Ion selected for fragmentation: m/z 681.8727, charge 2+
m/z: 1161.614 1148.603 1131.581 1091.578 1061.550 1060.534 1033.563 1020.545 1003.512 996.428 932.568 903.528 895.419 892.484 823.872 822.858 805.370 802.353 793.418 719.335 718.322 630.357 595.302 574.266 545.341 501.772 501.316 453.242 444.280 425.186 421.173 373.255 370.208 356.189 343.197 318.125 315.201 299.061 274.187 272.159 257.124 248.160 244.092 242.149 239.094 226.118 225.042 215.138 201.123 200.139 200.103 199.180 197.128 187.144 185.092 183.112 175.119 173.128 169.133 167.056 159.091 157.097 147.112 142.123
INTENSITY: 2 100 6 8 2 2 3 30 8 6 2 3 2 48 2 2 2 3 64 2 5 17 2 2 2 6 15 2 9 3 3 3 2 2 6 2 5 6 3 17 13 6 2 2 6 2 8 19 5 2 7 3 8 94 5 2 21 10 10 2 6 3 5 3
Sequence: TIGAQVYEQVVR
Confidence: 0.99
Close rivals: none found
Modifications: none | Elemental formula: C60H99N17O19 | Calculated monoisotopic mass: 1361.7303 Da | Precursor error: +0.4 ppm | Backbone bonds with an ion: 10 of 11 | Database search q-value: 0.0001 | Source protein: Beta-1,4-galactosyltransferase (B4galt5, A0A0G2K3K5) | Protein's organism: Rattus norvegicus | Stretches of unproven order: T1-I2
Fragment matches:
m/z 175.119: y(1)
m/z 187.144: a(2)
m/z 197.128: b(2)-H2O
m/z 200.103: internal AQ
m/z 215.138: b(2)
m/z 242.149: internal IGA
m/z 257.124: internal GAQ
m/z 272.159: b(3)
m/z 274.187: y(2)
m/z 315.201: a(4)
m/z 343.197: b(4)
m/z 370.208: internal IGAQ
m/z 373.255: y(3)
m/z 421.173: internal YEQ
m/z 453.242: b(5)-H2O
m/z 501.316: y(4)
m/z 501.772: y(8)-H2O^2+
m/z 630.357: y(5)
m/z 793.418: y(6)
m/z 892.484: y(7)
m/z 1003.512: y(8)-NH3
m/z 1020.545: y(8)
m/z 1091.578: y(9)
m/z 1131.581: y(10)-NH3
m/z 1148.603: y(10)

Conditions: Sample: Rattus norvegicus. Experimental condition: material: beta cell line (insulinoma cells); extract: anti-FLAG co-immunoprecipitate, on-bead tryptic digest. Protein cleavage by trypsin. Mass spectrometer: Q Exactive. Fragmentation method: HCD.